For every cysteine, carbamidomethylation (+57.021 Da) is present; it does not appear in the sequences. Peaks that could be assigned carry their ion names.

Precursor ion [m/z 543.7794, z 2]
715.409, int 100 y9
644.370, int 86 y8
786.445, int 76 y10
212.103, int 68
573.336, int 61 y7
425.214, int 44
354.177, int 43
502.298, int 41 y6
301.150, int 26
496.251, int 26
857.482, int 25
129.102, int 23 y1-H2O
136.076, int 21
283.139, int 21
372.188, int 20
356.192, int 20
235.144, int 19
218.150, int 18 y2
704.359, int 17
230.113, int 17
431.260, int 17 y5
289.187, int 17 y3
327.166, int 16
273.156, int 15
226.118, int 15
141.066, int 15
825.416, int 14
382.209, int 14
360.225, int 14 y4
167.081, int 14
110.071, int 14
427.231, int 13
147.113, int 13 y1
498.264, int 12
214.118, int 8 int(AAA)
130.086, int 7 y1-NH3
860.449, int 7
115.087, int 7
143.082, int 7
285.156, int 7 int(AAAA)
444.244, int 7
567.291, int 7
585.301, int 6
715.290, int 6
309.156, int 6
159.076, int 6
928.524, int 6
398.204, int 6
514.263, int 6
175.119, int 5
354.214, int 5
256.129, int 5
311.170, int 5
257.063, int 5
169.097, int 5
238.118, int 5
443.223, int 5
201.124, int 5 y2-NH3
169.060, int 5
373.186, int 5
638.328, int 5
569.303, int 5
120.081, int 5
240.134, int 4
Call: (+43.01)-AEGAAAAAAAAAK [99%]
Modifications: carbamylation on the N-terminus; Intensity explained: 43%; Observed mass: 1085.544 Da

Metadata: Taxon: Homo sapiens. The fragments were produced by HCD.